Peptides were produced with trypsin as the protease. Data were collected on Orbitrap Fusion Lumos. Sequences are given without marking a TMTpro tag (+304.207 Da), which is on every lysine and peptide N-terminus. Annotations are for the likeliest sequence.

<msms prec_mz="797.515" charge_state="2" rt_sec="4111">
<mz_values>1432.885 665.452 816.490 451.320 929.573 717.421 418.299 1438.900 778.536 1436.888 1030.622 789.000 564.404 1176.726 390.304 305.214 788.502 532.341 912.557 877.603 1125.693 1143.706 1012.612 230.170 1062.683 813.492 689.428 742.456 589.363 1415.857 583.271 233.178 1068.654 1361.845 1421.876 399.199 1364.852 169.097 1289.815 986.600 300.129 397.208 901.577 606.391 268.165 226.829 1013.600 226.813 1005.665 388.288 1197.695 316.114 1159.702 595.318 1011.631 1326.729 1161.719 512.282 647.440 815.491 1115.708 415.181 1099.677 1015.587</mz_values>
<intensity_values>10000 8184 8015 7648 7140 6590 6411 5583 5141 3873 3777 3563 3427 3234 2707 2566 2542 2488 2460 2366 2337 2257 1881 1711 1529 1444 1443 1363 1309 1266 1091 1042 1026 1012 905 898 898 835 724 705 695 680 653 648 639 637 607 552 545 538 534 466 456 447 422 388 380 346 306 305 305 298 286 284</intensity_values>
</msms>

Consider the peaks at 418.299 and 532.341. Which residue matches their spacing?
gap=114.042; residue=asparagine (N); residue mass=114.043

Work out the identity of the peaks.
internal-NGQ 300.129
tag ion 305.214
a1 390.304
internal-NGQV 399.199
b1 418.299
y1 451.320
b2 532.341
y2 564.404
b3 589.363
y3-H2O 647.440
y3 665.452
a4 689.428
b4 717.421
y4 778.536
p-H2O++ 788.502
p-NH3++ 789.000
b5 816.490
y5 877.603
a6 901.577
b6 929.573
y6 1005.665
b7-H2O 1012.612
b7-NH3 1013.600
b7 1030.622
y7 1062.683
a8 1115.708
b8-H2O 1125.693
b8 1143.706
y8-NH3 1159.702
y8 1176.726

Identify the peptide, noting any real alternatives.
INGQVITIK
Certainty: 0.99

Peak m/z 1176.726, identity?
Peak at m/z 1176.726, assigned y8: the last 8 residues (NGQVITIK), charge 1+.

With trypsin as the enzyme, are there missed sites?
Missed sites: 0.

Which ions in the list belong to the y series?
y1, y2, y3, y4, y5, y6, y7 and y8.

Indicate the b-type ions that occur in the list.
b1, b2, b3, b4, b5, b6, b7 and b8.